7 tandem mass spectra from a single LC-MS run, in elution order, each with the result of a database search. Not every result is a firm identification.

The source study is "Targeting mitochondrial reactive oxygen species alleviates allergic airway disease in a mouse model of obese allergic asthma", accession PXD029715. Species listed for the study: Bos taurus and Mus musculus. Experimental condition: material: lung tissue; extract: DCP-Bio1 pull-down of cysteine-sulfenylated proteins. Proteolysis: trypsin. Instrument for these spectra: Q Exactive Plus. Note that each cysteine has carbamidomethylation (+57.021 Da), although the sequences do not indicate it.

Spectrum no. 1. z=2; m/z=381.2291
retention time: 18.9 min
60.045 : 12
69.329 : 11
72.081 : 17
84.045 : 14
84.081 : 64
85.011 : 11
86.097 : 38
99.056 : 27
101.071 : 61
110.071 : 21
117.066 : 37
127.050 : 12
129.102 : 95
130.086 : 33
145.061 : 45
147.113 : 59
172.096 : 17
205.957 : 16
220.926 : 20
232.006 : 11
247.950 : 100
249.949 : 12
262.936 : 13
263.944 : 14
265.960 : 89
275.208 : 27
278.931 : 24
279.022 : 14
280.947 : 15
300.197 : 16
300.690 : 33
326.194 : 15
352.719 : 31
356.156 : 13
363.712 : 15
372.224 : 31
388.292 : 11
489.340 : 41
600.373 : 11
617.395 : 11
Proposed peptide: GSQTIKK
Probability correct: 0.98
Next best: -
Modified residues: none; Monoisotopic mass: 760.4443 Da; Backbone bonds with an ion: 6 of 6; Protein's organism: Mus musculus; Observed mass: 760.444 Da
Peak assignments:
imm. S: 60.045
imm. Q-NH3: 84.045
imm. K-NH3: 84.081
imm. L/I: 86.097
imm. Q: 101.071
a2+: 117.066
b2-H2O+: 127.050
y1-H2O+: 129.102
y1-NH3+: 130.086
b2+: 145.061
y1+: 147.113
y2+: 275.208
y5-H2O++: 300.197
y5-NH3++: 300.690
y6++: 352.719
b4-H2O+: 356.156
prec-H2O++: 372.224
y3+: 388.292
y4+: 489.340
y5-NH3+: 600.373
y5+: 617.395

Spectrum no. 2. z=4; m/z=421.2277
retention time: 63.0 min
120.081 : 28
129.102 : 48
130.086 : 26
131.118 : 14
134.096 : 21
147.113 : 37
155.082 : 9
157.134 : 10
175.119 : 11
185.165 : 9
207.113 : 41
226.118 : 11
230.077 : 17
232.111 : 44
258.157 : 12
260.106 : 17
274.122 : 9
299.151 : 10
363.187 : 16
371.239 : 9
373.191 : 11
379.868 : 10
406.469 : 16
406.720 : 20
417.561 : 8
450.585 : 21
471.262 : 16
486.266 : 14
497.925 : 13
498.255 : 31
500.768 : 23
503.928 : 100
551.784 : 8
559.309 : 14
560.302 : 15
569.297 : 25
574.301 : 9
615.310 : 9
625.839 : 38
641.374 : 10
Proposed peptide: no peptide assigned
Observed mass: 1680.882 Da

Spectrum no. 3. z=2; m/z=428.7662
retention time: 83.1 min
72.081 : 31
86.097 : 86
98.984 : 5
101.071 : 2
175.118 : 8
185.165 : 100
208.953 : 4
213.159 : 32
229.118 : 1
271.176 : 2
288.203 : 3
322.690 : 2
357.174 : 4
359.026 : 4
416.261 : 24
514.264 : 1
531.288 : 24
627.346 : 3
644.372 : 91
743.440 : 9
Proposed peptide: LVLDQLR
Probability correct: 0.95
Next best: -
Modified residues: none; Monoisotopic mass: 855.5178 Da; Backbone bonds with an ion: 6 of 6; Observed mass: 855.518 Da
Peak assignments:
imm. V: 72.081
imm. L/I: 86.097
imm. Q: 101.071
y1+: 175.118
a2+: 185.165
b2+: 213.159
int. LD: 229.118
y2-NH3+: 271.176
y2+: 288.203
y5++: 322.690
int. LDQ: 357.174
y3+: 416.261
y4-NH3+: 514.264
y4+: 531.288
y5-NH3+: 627.346
y5+: 644.372
y6+: 743.440

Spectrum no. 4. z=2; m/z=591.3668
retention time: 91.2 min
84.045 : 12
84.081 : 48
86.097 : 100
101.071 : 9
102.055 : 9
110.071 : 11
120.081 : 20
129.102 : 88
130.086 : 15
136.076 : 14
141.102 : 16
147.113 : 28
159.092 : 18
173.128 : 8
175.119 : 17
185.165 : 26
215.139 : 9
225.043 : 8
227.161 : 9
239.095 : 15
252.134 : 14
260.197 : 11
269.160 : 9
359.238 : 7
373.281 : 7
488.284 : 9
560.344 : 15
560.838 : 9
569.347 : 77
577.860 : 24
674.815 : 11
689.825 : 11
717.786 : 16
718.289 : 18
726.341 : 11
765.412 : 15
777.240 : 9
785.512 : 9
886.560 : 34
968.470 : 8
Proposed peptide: unidentified
Observed mass: 1180.719 Da

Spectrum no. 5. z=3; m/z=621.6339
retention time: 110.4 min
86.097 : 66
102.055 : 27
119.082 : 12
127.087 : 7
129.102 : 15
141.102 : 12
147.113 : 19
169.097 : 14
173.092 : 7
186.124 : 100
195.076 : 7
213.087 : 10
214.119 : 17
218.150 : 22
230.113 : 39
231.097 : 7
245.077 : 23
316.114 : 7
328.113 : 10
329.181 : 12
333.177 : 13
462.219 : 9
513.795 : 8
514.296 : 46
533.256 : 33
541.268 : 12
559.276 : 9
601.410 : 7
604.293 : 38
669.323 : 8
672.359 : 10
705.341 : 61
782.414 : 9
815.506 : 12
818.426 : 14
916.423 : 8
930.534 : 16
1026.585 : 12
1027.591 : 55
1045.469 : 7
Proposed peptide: TQVTELEDELTAAEDAK
Probability correct: 0.99
Next best: -
Modified residues: none; Monoisotopic mass: 1861.8793 Da; Backbone bonds with an ion: 13 of 16; Observed mass: 1861.880 Da
Peak assignments:
imm. L/I: 86.097
imm. E: 102.055
y1-H2O+: 129.102
y1+: 147.113
int. TA: 173.092
b2-NH3+: 213.087
y2+: 218.150
b2+: 230.113
int. TE: 231.097
int. ED: 245.077
int. AED: 316.114
b3+: 329.181
y3+: 333.177
y4+: 462.219
y5+: 533.256
b5+: 559.276
y6+: 604.293
b6+: 672.359
y7+: 705.341
y8+: 818.426
b8+: 916.423
b9+: 1045.469

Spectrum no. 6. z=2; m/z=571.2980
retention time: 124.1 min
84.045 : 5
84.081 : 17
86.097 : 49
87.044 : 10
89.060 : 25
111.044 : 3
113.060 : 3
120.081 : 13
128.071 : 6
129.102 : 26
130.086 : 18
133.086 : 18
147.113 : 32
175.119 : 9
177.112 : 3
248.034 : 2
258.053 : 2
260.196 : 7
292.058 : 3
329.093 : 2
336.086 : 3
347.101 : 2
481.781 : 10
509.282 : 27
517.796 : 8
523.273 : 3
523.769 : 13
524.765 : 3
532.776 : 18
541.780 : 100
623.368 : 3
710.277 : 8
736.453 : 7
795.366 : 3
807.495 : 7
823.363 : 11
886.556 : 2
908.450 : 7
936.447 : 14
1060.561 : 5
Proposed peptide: no reliable match
Observed mass: 1140.581 Da

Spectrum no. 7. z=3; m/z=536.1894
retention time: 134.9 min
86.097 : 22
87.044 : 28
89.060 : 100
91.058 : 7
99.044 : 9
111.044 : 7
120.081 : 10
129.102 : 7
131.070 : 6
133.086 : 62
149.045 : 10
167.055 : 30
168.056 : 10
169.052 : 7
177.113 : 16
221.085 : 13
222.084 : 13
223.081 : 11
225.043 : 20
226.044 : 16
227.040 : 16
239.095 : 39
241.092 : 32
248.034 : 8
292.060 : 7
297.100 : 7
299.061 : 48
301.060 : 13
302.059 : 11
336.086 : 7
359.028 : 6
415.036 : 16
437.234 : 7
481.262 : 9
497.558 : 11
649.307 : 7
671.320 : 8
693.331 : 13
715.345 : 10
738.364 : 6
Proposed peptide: no peptide assigned
Observed mass: 1605.546 Da